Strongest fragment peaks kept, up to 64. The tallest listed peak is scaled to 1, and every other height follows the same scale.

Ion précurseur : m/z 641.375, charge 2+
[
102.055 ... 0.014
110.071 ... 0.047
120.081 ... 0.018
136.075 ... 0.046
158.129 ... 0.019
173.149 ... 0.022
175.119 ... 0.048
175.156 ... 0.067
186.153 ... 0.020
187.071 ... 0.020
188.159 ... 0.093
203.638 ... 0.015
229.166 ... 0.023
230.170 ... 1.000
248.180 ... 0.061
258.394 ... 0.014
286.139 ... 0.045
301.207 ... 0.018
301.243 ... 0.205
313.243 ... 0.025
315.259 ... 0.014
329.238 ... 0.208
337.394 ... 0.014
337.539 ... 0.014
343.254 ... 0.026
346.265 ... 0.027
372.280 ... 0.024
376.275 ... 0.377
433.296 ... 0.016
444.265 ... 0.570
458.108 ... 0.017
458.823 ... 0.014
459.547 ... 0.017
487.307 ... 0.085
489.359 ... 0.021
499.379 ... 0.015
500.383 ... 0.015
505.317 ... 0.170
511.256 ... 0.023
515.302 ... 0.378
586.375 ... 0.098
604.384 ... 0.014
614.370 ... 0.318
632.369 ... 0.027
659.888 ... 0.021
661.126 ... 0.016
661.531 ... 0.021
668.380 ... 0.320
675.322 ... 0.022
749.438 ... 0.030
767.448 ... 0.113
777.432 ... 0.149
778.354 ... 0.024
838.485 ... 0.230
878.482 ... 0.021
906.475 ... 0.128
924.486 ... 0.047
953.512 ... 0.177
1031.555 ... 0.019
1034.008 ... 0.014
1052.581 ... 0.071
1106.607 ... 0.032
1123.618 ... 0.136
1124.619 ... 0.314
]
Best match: (tmt)-VDAVYEK(tmt)
Probability: 0.99
Formula: C53[13C]8H98N10[15N]2O17 | Explained intensity: 76% | Backbone bonds with an ion: 6 of 6 | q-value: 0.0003 | From protein: Collagenase 3 (Mmp13, P33435) | Protein's organism: Mus musculus | Precursor neutral mass: 1280.735 Da
Ion assignments: 376.275 y1; 505.317 y2; 668.380 y3; 767.448 y4; 838.485 y5; 953.512 y6; 329.238 b1; 444.265 b2; 515.302 b3; 614.370 b4; 777.432 b5; 906.475 b6; 749.438 y4-H2O; 301.243 a1; 487.307 a3; 586.375 a4; 878.482 a6; 632.369 precursor-H2O++; 187.071 int DA; 286.139 int DAV; 102.055 Imm-E; 136.075 Imm-Y; 230.170 intact tag

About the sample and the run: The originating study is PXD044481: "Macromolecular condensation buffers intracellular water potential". Sample: Mus musculus. Sample conditions: material: primary lung fibroblasts; tmt channels: control, hypoosmotic, hyperosmotic, low temperature, high temperature (duplicates) mixed in one run. Enzymatic digestion was performed using trypsin. Setup: Q Exactive, HCD.